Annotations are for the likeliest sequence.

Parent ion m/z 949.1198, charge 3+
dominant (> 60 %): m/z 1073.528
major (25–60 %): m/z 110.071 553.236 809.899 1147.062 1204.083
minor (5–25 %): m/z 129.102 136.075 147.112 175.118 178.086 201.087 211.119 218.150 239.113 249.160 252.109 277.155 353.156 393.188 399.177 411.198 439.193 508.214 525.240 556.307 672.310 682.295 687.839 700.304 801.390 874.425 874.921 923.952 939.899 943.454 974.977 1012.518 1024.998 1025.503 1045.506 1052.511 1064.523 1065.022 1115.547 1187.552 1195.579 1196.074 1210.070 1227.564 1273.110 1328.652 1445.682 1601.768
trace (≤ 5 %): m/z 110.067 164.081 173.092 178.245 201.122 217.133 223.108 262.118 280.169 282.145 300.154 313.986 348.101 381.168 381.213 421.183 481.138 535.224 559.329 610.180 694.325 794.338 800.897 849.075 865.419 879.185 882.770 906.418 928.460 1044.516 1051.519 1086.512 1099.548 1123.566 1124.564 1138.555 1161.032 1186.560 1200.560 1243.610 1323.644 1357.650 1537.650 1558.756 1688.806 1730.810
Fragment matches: y1 +R = 175.118, y4 +IRD = 559.329, y4 2+ = 280.169, y14 2+ = 687.839, y16 2+ +PF = 809.899, y17 2+ +E = 874.425, y18 2+ +V = 923.952, y20 2+ +TT = 1024.998, y21 2+ +P = 1073.528, y22 2+ +F = 1147.062, y23 2+ +N = 1204.083, b2 +AE = 201.087, b4 +TH = 439.193, b5 +N = 553.236, b6 +F = 700.304, b11 = 1227.564, b24 2+ = 1200.560, y11-NH3 = 1115.547, y13-NH3 = 1243.610, y14-NH3 = 1357.650, y16-NH3 = 1601.768, y16-H2O 2+ = 800.897, y16-NH3 2+ = 801.390, y17-NH3 = 1730.810, y17-H2O 2+ = 865.419, y21-H2O 2+ = 1064.523, y21-NH3 2+ = 1065.022, y22-NH3 2+ = 1138.555, y23-NH3 2+ = 1195.579, b4-H2O = 421.183, b5-H2O = 535.224, b6-H2O = 682.295, a2 = 173.092, a4 = 411.198, a5 = 525.240, a6 = 672.310, internal-TV = 201.122, internal-TH-CO = 211.119, internal-TH = 239.113, internal-HN = 252.109, internal-NF = 262.118, internal-PTT-H2O = 282.145, internal-PTT = 300.154, internal-THN = 353.156, internal-HNF = 399.177, imm. H = 110.071, y17 2+ iso1 = 874.921, y20 2+ iso1 = 1025.503, y23-NH3 2+ iso1 = 1196.074
Sequence: AETHNFPTTVEPFNGAATGTGGEIRDR [99%]
Elemental formula: C121H185N37O43
Theoretical neutral mass: 2844.3427 Da
Cleavages seen: 12 of 26
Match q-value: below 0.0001
Protein: Phosphoribosylformylglycinamidine synthase (purL, A0A2G8IAN7)
Position in protein: 246-272

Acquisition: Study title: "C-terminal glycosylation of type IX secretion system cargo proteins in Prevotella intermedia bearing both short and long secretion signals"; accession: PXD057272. In terms of species, the sample is from Prevotella intermedia ATCC 25611 = DSM 20706. Conditions of this sample: strain: ATCC 25611; medium: brain-heart infusion and tryptic soy broth with hemin, vitamin K and cysteine; time: 24 h growth. The proteins underwent trypsin digestion. Instrument | Orbitrap Fusion Lumos.